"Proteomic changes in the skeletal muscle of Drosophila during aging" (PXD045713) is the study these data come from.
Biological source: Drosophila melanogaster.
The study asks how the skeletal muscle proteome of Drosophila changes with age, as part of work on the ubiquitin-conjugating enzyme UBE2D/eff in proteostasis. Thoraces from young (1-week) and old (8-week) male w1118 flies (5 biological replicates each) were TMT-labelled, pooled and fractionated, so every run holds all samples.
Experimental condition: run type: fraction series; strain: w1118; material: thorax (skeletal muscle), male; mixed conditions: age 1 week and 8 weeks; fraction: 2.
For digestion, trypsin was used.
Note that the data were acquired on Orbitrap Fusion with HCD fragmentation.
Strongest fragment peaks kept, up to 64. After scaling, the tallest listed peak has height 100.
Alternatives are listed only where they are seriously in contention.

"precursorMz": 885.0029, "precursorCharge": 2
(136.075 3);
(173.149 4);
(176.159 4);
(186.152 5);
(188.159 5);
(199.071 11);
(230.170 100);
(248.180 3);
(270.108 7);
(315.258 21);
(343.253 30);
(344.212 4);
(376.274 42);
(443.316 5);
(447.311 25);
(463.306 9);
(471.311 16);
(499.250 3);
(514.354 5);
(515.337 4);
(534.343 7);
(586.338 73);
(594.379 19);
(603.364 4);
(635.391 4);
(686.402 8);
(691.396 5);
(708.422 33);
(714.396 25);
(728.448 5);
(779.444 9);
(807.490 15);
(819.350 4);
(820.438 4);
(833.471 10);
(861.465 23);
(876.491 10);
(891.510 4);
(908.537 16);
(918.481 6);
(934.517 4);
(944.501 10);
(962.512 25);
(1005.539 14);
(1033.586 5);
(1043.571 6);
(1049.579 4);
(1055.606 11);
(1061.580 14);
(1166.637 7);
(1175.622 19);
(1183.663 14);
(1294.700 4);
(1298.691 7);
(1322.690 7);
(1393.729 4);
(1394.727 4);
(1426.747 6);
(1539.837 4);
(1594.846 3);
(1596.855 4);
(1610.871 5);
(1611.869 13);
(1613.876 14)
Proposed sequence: [+229.1629]-LQDQFTVNFAK[+229.1629]
Probability: 99%
Modifications: a TMT 6/10/11-plex tag on the N-terminus and a TMT 6/10/11-plex tag on K11
Mass error: -0.7 ppm
Share of listed intensity explained: 79%
Backbone bonds with an ion: 10 of 10
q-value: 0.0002
Protein match: Complex I assembly factor TIMMDC1, mitochondrial (Timmdc1, P81928)
Organism: Drosophila melanogaster
Measured neutral mass: 1767.991 Da
Fragment ions:
- 376.274: y1
- 447.311: y2
- 594.379: y3
- 708.422: y4
- 807.490: y5
- 908.537: y6
- 1055.606: y7
- 1183.663: y8
- 1298.691: y9
- 1426.747: y10
- 343.253: b1
- 471.311: b2
- 586.338: b3
- 714.396: b4
- 861.465: b5
- 962.512: b6
- 1061.580: b7
- 1175.622: b8
- 1322.690: b9
- 1393.729: b10
- 691.396: y4-NH3
- 891.510: y6-NH3
- 1166.637: y8-NH3
- 944.501: b6-H2O
- 1043.571: b7-H2O
- 315.258: a1
- 443.316: a2
- 686.402: a4
- 833.471: a5
- 934.517: a6
- 1033.586: a7
- 1294.700: a9
- 876.491: p-NH3++
- 230.170: cleaved tag
- 1394.727: b10 13C